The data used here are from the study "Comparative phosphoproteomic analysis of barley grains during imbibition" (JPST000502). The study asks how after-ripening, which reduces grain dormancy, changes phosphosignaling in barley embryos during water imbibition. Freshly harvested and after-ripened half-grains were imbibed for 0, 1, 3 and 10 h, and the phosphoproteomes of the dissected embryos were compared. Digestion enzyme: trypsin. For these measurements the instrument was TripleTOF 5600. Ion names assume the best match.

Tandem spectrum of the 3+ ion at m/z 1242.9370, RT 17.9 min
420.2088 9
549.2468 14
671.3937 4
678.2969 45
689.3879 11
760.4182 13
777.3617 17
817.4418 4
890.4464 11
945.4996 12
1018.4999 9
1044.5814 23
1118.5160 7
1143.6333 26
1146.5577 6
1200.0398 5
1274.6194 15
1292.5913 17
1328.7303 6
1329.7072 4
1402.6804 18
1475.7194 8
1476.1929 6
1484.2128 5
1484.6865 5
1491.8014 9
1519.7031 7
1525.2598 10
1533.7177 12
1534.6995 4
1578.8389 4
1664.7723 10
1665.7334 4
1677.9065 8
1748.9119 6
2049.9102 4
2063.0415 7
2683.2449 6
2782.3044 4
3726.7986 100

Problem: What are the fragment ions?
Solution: {"y4+": 420.2088, "y5+": 549.2468, "y6+": 678.2969, "y7+": 777.3617, "y8+": 890.4464, "y9+": 1018.4999, "y10+": 1146.5577, "y11+": 1274.6194, "y12+": 1402.6804, "y13+": 1533.7177, "y14+": 1664.7723, "y18+": 2049.9102, "y20++": 1118.5160, "y21++": 1200.0398, "y23++": 1292.5913, "y24+": 2683.2449, "y25+": 2782.3044, "y27++": 1484.2128, "y28++": 1519.7031, "b6+": 689.3879, "b7+": 760.4182, "b8+": 817.4418, "b9+": 945.4996, "b10+": 1044.5814, "b11+": 1143.6333, "b13+": 1328.7303, "b14+": 1491.8014, "b15+": 1578.8389, "b16+": 1677.9065, "b17+": 1748.9119, "b20+": 2063.0415, "precursor+": 3726.7986}

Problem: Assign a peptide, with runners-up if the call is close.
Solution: IVTEFVAGQVVGQYSVADQAMMQQQQLVEEDASK (confidence 99%)